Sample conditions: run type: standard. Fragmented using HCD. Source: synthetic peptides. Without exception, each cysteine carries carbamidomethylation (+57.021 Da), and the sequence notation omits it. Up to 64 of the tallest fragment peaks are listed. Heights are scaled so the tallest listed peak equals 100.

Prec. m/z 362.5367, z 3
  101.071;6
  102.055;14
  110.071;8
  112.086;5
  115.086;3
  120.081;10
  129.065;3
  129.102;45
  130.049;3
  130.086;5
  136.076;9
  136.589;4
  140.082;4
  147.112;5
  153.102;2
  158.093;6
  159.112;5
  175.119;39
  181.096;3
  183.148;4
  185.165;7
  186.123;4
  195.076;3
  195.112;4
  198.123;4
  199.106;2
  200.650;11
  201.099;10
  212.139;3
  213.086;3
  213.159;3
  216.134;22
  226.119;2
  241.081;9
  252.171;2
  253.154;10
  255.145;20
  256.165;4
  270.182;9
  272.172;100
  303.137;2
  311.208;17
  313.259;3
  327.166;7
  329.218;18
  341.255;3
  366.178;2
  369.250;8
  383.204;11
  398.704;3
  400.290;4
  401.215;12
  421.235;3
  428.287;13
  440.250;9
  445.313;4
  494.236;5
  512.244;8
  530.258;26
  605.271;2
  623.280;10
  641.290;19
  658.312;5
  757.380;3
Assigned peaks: imm. Q (101.071) | imm. E (102.055) | imm. R-NH3 (112.086) | y2++ (136.589) | y1-NH3 (158.093) | y1 (175.119) | int. LV-CO (185.165) | b2-H2O (198.123) | b2-NH3 (199.106) | int. LV (213.159) | b2 (216.134) | y2-NH3 (255.145) | y2 (272.172) | b3-H2O (311.208) | b3 (329.218) | int. KLV (341.255) | y3-H2O (383.204) | a4 (400.290) | y3 (401.215) | b4 (428.287) | y4-H2O (512.244) | y4 (530.258) | y5-NH3 (641.290) | y5 (658.312) | y6 (757.380)
Putative peptide: SKLVQEEPR 99%
Theoretical neutral mass: 1084.5877 Da; Mass error: +0.5 ppm; Matched intensity: 60%; Bonds covered: 7 of 8; Residues the ladder does not order: S1-K2